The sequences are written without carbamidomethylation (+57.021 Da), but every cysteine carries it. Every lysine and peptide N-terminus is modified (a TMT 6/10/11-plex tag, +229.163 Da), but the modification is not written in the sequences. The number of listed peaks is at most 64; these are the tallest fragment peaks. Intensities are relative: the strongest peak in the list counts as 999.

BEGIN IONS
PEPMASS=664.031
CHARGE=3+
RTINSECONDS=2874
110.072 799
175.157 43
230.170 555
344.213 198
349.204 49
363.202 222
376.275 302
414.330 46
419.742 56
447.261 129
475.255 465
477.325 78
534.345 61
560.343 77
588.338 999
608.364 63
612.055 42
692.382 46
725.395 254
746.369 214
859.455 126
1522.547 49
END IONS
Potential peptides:
1. NMLHITDTGIGMTK	99%
PTMs: only the fixed ones
Chemical formula: C80[13C]8H150N20[15N]2O25S2
Calculated mass: 1989.0793 Da
Bonds covered: 8 of 13
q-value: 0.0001
From protein: Endoplasmin (hsp90b1, Q7T3L3)
Location: 143-156
Taxon: Danio rerio
Observed mass: 1989.071 Da
Order not fixed by the main ion series: T6-G11
Peak annotations: y1 at 376.28, y2 at 477.33, y3 at 608.36, b1 at 344.21, b2 at 475.26, b3 at 588.34, b4 at 725.40, b4++ at 363.20, b5++ at 419.74, a2 at 447.26, a3 at 560.34, imm H at 110.07, cleaved tag at 230.17

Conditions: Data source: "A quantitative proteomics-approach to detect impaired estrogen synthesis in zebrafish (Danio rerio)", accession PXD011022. Derived from Danio rerio. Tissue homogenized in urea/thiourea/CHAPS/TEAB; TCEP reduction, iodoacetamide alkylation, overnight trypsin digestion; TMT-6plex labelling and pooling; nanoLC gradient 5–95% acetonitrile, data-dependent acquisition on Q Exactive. Experimental condition: material: liver; time: 21 days exposure. Proteins were cut into peptides with trypsin. Data acquired on Q Exactive.